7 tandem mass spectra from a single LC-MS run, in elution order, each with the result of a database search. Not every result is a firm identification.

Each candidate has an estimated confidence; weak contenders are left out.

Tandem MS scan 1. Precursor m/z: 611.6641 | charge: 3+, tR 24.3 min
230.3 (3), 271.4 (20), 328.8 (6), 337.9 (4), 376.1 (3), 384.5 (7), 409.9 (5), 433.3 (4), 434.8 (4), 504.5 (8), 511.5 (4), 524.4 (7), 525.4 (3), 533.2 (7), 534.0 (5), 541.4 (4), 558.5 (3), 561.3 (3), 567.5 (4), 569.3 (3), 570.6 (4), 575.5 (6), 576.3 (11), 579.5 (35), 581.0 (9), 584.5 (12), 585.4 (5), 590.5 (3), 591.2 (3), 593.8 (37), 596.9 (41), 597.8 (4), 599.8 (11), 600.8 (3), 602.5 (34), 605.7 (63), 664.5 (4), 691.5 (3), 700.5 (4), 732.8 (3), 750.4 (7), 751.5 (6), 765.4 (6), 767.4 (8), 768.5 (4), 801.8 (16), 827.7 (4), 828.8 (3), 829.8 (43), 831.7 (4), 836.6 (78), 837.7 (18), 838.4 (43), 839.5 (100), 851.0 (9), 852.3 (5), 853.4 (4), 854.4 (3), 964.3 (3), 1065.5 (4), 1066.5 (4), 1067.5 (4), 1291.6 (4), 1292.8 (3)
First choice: (tmtpro)-QAC(cam)TAQTPEPLRR via the M+1 peak
Estimated confidence: confident
Bonds covered: 9 of 12 | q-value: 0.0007 | Source protein: Ras GTPase-activating-like protein IQGAP3 (IQGAP3, Q86VI3) | Position in protein: 1409-1421 | Taxon: Homo sapiens
Identified fragments:
- 541.4: y4
- 271.4: y4^2
- 767.4: y6
- 434.8: y7^2
- 700.5: y12^2
- 433.3: b1
- 504.5: b2
- 664.5: b3
- 765.4: b4
- 836.6: b5
- 1291.6: b9
- 829.8: b12^2
- 576.3: y10-H2O^2 or y10-NH3^2
- 605.7: precursor-H2O^3
- 768.5: y6 13C
- 837.7: b5 13C
- 1292.8: b9 13C

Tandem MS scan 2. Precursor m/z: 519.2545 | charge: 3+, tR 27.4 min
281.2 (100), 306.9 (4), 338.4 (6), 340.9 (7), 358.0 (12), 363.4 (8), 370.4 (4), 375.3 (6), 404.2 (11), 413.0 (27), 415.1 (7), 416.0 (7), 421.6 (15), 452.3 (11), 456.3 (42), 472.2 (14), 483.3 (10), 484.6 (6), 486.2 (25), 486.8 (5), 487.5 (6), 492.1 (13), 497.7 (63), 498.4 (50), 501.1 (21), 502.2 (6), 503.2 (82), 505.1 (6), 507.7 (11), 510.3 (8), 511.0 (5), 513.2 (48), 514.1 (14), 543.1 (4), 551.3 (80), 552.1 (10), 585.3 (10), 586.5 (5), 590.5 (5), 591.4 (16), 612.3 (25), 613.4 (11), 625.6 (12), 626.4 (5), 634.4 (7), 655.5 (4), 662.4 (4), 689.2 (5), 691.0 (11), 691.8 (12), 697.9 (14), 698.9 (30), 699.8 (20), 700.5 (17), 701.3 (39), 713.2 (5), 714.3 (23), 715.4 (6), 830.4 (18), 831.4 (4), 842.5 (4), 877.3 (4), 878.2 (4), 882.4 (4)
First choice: (tmtpro)-M(ox)FDQQIC(cam)HR via the M+1 peak
Estimated confidence: tentative
Identified fragments:
- 472.2: y3
- 585.3: y4
- 713.2: y5
- 281.2: y6^3
- 452.3: b1
- 714.3: b3
- 842.5: b4
- 486.2: b5^2
- 691.0: b8^2
- 421.6: y6^2 or b4^2
- 513.2: precursor-H2O^3
- 586.5: y4 13C
- 715.4: b3 13C

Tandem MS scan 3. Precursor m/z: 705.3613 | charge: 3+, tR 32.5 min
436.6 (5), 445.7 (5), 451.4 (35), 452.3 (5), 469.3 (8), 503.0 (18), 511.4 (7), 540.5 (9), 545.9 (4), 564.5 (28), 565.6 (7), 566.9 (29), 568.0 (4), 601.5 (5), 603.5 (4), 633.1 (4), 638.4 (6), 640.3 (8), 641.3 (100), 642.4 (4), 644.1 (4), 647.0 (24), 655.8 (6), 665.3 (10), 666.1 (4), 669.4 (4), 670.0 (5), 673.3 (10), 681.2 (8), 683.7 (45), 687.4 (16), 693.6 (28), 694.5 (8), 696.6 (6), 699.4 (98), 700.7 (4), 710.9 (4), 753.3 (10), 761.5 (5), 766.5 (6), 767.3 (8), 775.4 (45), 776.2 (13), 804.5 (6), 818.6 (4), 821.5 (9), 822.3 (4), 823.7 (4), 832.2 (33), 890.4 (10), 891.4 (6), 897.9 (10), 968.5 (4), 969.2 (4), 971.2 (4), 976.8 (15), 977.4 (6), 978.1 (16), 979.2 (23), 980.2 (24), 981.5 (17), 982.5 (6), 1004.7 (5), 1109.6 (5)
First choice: (tmtpro)-METSHNQC(cam)QELK(tmtpro) via the M+1 peak
Estimated confidence: confident
Bonds covered: 8 of 11 | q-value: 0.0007 | Source protein: CAP-Gly domain-containing linker protein 1 (CLIP1, P30622) | Position in protein: 1015-1026 | Taxon: Homo sapiens
Identified fragments:
- 451.4: y1
- 564.5: y2
- 693.6: y3
- 821.5: y4
- 981.5: y5
- 1109.6: y6
- 681.2: y8^2
- 753.3: b4
- 890.4: b5
- 503.0: b6^2
- 566.9: b7^2
- 647.0: b8^2
- 710.9: b9^2
- 832.2: b11^2
- 699.4: precursor-H2O^3
- 452.3: y1 13C
- 565.6: y2 13C
- 694.5: y3 13C
- 822.3: y4 13C
- 891.4: b5 13C
- 982.5: y5 13C

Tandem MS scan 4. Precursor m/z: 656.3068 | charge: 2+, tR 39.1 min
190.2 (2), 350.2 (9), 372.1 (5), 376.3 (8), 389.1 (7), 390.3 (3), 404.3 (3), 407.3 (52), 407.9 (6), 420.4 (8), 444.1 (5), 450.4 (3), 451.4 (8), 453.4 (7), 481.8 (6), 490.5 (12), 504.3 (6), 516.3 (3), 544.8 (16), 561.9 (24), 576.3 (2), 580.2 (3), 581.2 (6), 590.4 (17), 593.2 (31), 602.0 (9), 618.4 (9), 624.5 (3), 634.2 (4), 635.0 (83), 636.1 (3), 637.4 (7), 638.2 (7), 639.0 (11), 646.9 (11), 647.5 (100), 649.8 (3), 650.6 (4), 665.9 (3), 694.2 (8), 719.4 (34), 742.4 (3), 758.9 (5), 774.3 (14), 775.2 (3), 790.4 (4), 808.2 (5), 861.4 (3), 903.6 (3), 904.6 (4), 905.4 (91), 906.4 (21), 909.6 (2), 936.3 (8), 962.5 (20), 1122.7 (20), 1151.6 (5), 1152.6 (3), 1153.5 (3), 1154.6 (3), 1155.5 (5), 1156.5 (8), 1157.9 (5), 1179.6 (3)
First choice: (tmtpro)-AQNTWGC(cam)GN
Estimated confidence: confident
Bonds covered: 8 of 8 | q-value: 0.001 | Source protein: Prelamin-A/C (LMNA, P02545) | Position in protein: 516-524 | Taxon: Homo sapiens
Identified fragments:
- 190.2: y2
- 350.2: y3
- 407.3: y4
- 593.2: y5
- 694.2: y6
- 936.3: y8
- 376.3: b1
- 504.3: b2
- 618.4: b3
- 719.4: b4
- 905.4: b5
- 962.5: b6
- 1122.7: b7
- 1179.6: b8
- 389.1: y4-H2O
- 790.4: y7-H2O
- 590.4: a3
- 1151.6: a8
- 647.5: precursor-H2O^2
- 390.3: y4-H2O 13C
- 906.4: b5 13C

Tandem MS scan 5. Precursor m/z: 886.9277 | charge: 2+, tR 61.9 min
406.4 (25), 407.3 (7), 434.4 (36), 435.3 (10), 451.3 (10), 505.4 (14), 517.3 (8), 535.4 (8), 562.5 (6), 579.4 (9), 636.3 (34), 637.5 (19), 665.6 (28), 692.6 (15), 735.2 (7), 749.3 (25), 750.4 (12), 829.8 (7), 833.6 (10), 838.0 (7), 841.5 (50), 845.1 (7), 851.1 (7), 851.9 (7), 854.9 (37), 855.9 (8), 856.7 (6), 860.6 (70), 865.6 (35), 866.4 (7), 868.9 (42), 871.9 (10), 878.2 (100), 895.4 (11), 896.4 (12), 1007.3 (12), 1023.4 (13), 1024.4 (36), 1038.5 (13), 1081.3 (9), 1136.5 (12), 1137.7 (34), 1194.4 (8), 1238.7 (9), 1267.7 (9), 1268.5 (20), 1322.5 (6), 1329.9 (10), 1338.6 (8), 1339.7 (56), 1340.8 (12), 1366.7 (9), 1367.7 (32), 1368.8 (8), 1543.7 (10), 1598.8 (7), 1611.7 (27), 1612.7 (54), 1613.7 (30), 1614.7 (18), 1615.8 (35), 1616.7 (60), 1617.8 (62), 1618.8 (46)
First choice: (tmtpro)-EAMIQ(deam)C(cam)SLEAC(cam)R
Estimated confidence: fairly confident
Bonds covered: 9 of 11 | Source protein: Kanadaptin (SLC4A1AP, Q9BWU0) | Position in protein: 371-382 | Taxon: Homo sapiens
Identified fragments:
- 535.4: y4
- 735.2: y6
- 895.4: y7
- 1024.4: y8
- 1137.7: y9
- 1268.5: y10
- 1339.7: y11
- 434.4: b1
- 505.4: b2
- 636.3: b3
- 749.3: b4
- 1038.5: b6
- 1238.7: b8
- 1367.7: b9
- 1598.8: b11
- 517.3: y4-H2O
- 1007.3: y8-NH3
- 1322.5: y11-NH3
- 860.6: b5-H2O
- 406.4: a1 or y3
- 878.2: precursor-H2O^2
- 435.3: b1 13C
- 750.4: b4 13C
- 1340.8: y11 13C
- 1368.8: b9 13C

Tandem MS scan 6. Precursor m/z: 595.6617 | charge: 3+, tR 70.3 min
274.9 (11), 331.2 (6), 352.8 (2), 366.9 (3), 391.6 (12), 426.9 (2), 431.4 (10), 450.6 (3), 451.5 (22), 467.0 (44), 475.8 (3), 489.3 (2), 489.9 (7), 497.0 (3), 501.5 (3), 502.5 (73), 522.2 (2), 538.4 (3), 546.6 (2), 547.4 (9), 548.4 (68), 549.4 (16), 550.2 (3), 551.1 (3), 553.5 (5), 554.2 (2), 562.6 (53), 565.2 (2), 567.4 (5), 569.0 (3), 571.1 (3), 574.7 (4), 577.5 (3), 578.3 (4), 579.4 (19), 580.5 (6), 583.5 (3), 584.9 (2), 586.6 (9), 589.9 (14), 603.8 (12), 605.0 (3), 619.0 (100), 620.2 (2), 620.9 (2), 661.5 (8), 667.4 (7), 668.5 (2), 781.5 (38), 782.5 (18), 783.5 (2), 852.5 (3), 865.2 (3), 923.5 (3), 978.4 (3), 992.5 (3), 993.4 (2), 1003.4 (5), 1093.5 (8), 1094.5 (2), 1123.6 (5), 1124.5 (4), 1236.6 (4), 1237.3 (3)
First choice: (tmtpro)-GLDC(cam)DIDIQK(tmtpro)
Estimated confidence: leaning
Identified fragments:
- 451.5: y1
- 579.4: y2
- 978.4: b6
- 489.9: b6^2
- 1093.5: b7
- 547.4: b7^2
- 603.8: b8^2
- 580.5: y2 13C
- 1094.5: b7 13C

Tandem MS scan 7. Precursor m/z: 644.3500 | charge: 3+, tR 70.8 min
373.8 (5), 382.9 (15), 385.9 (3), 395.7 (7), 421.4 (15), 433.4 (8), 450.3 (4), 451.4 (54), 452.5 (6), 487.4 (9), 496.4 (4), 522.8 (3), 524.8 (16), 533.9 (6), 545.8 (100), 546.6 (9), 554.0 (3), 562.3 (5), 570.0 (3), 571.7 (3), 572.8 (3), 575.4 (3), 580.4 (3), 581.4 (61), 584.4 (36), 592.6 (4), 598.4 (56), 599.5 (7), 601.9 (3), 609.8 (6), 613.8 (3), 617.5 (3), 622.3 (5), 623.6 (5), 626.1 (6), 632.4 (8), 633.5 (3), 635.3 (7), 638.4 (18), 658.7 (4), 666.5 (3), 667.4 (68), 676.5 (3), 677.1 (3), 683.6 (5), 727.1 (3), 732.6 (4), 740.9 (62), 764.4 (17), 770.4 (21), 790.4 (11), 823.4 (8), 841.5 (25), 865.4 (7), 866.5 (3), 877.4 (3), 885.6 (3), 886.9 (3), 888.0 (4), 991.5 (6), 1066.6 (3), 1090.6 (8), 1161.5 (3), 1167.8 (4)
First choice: (tmtpro)-AEGDISNVAN(deam)GFK(tmtpro)
Estimated confidence: fairly confident
Bonds covered: 7 of 12 | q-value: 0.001 | Source protein: Ataxin-10 (ATXN10, Q9UBB4) | Position in protein: 359-371 | Taxon: Homo sapiens
Identified fragments:
- 451.4: y1
- 598.4: y2
- 770.4: y4
- 841.5: y5
- 421.4: y5^2
- 562.3: b3
- 790.4: b5
- 991.5: b7
- 1090.6: b8
- 545.8: b8^2
- 581.4: b9^2
- 667.4: b11^2
- 740.9: b12^2
- 433.4: y1-H2O
- 580.4: y2-H2O
- 487.4: b2-H2O or b7-H2O^2
- 452.5: y1 13C
- 599.5: y2 13C

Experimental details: Sample source (organism): Homo sapiens. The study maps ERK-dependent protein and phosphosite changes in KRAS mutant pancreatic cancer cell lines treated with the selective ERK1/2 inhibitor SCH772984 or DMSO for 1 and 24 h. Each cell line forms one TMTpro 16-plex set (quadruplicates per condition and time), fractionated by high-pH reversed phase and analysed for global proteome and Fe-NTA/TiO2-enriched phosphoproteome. The sample: material: cultured cells; health: pancreatic ductal adenocarcinoma (KRAS mutant); extract: total peptides (global proteome); multiplexed conditions: SCH772984 1 uM vs vehicle (DMSO), 1 h and 24 h; fraction: 15. The proteins were cleaved with trypsin. Run on Orbitrap Fusion Lumos, fragmented with CID. Fragments were measured at unit resolution, so match them within 0.5 m/z.